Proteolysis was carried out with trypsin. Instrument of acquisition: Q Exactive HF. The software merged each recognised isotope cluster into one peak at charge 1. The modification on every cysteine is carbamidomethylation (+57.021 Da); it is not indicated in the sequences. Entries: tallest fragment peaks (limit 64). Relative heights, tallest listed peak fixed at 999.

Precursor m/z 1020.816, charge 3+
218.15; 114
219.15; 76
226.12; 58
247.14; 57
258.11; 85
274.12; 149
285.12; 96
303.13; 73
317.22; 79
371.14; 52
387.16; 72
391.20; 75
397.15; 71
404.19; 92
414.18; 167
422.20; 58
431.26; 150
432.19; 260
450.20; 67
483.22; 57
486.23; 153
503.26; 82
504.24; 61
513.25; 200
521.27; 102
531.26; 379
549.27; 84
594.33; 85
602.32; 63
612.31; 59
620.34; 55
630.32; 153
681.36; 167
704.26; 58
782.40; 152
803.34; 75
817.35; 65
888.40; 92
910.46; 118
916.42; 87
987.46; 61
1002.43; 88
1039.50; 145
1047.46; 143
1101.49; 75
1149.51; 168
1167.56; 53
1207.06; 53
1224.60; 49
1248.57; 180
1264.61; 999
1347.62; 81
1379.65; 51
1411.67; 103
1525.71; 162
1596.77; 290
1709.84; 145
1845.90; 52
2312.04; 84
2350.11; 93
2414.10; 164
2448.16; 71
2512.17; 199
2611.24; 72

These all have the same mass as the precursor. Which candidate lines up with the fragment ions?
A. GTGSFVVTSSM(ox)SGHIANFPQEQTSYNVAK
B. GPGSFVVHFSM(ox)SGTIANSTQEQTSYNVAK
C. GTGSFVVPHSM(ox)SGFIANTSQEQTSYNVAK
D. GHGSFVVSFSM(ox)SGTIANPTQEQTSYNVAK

A

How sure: confident
Ions assigned: 218.15 (y(2)), 219.15 (int(FV-CO)), 226.12 (int(PQ)), 247.14 (int(FV)), 258.11 (int(QE)), 285.12 (b(4)-H2O), 303.13 (b(4)), 317.22 (y(3)), 391.20 (int(GSFV)), 422.20 (a(5)), 431.26 (y(4)), 432.19 (b(5)-H2O), 450.20 (b(5)), 483.22 (int(PQEQ)), 521.27 (a(6)), 531.26 (b(6)-H2O), 549.27 (b(6)), 594.33 (y(5)), 630.32 (b(7)-H2O), 681.36 (y(6)), 782.40 (y(7)), 910.46 (y(8)), 987.46 (y(18)-NH3 2+), 1039.50 (y(9)), 1167.56 (y(10)), 1207.06 (y(22) 2+), 1264.61 (y(11)), 1379.65 (y(25) 2+), 1411.67 (y(12)), 1525.71 (y(13)), 1596.77 (y(14)), 1709.84 (y(15)), 2312.04 (y(21)), 2448.16 (y(23)-CH4SO), 2512.17 (y(23)), 2611.24 (y(24))